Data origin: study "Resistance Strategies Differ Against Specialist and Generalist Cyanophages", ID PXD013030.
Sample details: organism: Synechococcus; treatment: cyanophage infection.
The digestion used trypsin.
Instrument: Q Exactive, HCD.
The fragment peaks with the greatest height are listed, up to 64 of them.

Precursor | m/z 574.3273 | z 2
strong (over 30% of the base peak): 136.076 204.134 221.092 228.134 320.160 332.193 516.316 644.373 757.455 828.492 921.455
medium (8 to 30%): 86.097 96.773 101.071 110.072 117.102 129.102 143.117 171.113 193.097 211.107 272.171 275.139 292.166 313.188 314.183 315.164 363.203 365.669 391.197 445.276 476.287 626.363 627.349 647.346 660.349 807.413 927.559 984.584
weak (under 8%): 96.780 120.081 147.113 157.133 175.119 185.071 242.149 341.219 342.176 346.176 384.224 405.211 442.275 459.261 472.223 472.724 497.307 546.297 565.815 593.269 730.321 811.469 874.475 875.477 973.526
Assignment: YGVALQALQGK
Probability correct: 99%
Calculated monoisotopic mass: 1146.6397 Da; Precursor error: +0.3 ppm; Bond coverage: 10 of 10; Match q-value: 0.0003; Specificity: one end was not made by the enzyme; Residues the ladder does not order: none
What each peak is: 221.092 b2, 136.076 imm Y, 828.492 y8, 757.455 y7, 320.160 b3, 516.316 y5, 644.373 y6, 204.134 y2, 332.193 y3, 228.134 internal-GVA, 86.097 imm L/I, 627.349 y6-NH3, 984.584 y10, 391.197 b4, 445.276 y4, 313.188 internal-ALQ, 129.102 y1-H2O, 193.097 a2, 315.164 y3-NH3, 314.183 y3-H2O, 927.559 y9, 101.071 imm Q, 171.113 internal-VA, 363.203 a4, 292.166 a3, 143.117 internal-VA-CO, 565.815 precursor-NH3^2, 384.224 internal-ALQA, 242.149 internal-LQ, 147.113 y1, 341.219 internal-GVAL, 811.469 y8-NH3